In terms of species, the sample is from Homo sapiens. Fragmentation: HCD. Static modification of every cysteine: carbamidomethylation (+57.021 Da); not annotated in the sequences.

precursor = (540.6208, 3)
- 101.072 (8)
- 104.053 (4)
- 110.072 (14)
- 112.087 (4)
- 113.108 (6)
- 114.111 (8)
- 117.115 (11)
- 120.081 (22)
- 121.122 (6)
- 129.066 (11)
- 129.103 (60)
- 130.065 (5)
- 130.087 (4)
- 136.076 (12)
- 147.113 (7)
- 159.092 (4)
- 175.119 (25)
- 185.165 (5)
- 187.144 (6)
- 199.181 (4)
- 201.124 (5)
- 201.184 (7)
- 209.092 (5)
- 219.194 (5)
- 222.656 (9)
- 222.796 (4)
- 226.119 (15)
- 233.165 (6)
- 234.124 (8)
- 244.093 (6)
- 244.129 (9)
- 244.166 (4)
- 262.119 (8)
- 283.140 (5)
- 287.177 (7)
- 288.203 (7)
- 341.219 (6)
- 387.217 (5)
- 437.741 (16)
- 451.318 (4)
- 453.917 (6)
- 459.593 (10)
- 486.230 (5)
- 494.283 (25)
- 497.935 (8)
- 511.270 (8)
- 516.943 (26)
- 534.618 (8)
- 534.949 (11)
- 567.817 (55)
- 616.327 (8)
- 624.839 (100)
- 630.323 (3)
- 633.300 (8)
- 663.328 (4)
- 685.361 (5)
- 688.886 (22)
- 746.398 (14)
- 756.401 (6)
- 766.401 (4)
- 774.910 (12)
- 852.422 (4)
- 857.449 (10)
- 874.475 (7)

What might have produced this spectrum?
AGDKNFITAEELRR (confident)

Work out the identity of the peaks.
175.119 y1 | 222.656 y3^2 | 287.177 y4^2 | 387.217 y6^2 | 874.475 y7 | 437.741 y7^2 | 494.283 y8^2 | 567.817 y9^2 | 624.839 y10^2 | 688.886 y11^2 | 459.593 y11^3 | 746.398 y12^2 | 497.935 y12^3 | 774.910 y13^2 | 516.943 y13^3 | 129.066 b2 | 244.093 b3 | 486.230 b5 | 633.300 b6 | 685.361 y5-NH3 | 756.401 y6-NH3 | 857.449 y7-NH3 | 616.327 y10-NH3^2 | 766.401 y13-NH3^2 | 101.072 a2 | 534.618 precursor-H2O^3 | 534.949 precursor-NH3^3 | 234.124 int(NF-CO) | 244.129 int(DK) | 262.119 int(NF) | 112.087 imm R-NH3 | 120.081 imm F